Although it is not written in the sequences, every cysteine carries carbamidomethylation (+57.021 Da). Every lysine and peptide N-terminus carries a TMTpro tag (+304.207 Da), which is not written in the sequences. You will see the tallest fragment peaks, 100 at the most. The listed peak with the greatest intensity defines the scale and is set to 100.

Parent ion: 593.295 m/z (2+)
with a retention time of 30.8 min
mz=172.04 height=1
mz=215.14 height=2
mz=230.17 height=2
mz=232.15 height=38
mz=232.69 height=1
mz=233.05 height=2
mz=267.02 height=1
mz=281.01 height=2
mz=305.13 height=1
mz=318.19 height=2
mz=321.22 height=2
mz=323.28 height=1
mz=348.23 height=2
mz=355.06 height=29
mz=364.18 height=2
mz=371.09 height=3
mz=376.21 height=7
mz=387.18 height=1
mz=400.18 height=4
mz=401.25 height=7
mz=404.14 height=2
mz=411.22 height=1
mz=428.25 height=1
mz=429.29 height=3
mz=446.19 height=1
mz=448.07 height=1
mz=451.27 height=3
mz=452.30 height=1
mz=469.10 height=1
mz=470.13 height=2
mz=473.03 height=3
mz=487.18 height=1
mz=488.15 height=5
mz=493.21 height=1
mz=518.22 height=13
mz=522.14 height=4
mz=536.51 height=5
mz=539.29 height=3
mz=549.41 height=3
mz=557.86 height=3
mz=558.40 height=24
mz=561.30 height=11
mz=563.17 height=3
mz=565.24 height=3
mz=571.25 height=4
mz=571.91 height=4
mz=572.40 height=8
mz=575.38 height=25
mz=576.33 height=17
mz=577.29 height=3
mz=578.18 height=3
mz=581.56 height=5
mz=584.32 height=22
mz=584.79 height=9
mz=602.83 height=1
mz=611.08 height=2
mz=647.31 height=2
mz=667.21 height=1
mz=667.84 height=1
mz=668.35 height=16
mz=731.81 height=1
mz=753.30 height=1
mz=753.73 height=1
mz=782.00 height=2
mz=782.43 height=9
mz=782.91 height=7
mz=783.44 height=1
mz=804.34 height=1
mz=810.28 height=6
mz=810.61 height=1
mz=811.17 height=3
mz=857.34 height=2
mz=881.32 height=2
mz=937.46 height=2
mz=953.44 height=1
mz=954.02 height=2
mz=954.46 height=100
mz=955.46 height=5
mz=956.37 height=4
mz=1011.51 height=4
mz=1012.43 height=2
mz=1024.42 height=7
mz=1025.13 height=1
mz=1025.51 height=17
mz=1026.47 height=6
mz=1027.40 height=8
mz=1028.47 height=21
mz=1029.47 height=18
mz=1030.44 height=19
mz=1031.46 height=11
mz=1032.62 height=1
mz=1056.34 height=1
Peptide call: AYENGDGR [99%]
Chemical formula: C43[13C]7H77N13[15N]2O18
Intensity explained: 38%
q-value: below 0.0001
From protein: phosphoserine phosphatase (KY5_1405c, A0A291Q4J3)
Location: 367-374
Taxon: Streptomyces formicae
Marked peaks: 215.14: y2-NH3+, 232.15: y2+, 376.21: b1+, 518.22: y5+, 539.29: b2+, 584.32: p-H2O++, 647.31: y6+, 668.35: b3+, 782.43: b4+, 810.28: y7+, 954.46: b6+, 955.46: b6+ iso1, 1011.51: b7+, 1012.43: b7+ iso1

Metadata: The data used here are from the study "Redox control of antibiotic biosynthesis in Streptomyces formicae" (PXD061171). Sample organism: Streptomyces formicae. Conditions of this sample: material: whole-cell biomass; medium: SFM agar; time: 5 days growth. enzyme=trypsin. Which instrument and fragmentation? Orbitrap Eclipse and CID. Fragments were measured at unit resolution, so match them within 0.5 m/z.